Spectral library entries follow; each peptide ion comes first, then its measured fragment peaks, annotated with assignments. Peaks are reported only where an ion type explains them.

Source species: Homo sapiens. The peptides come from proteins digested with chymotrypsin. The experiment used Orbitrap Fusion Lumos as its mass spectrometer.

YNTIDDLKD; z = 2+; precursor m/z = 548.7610
136.076 (100) "immonium Y"
261.088 (13) "b2-NH3"
262.142 (26) "y2"
278.115 (34) "b2"
375.225 (22) "y3"
379.163 (10) "b3"
445.195 (9) "internal TIDD"
490.250 (10) "y4"
605.278 (27) "y5"
718.364 (13) "y6"
819.409 (40) "y7"
933.451 (19) "y8"
Estimated confidence: 0.99

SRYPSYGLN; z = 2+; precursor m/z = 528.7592
133.061 (100) "y1"
136.076 (28) "immonium Y"
229.119 (6) "y2-NH3"
246.146 (10) "y2"
406.193 (11) "b7++"
407.208 (9) "b3"
462.741 (5) "b8++"
466.235 (5) "y4"
486.255 (6) "b4-H2O"
591.295 (13) "b5"
726.360 (11) "a6"
754.354 (24) "b6"
811.376 (76) "b7"
896.466 (47) "a8"
924.460 (93) "b8"
Estimated confidence: 0.99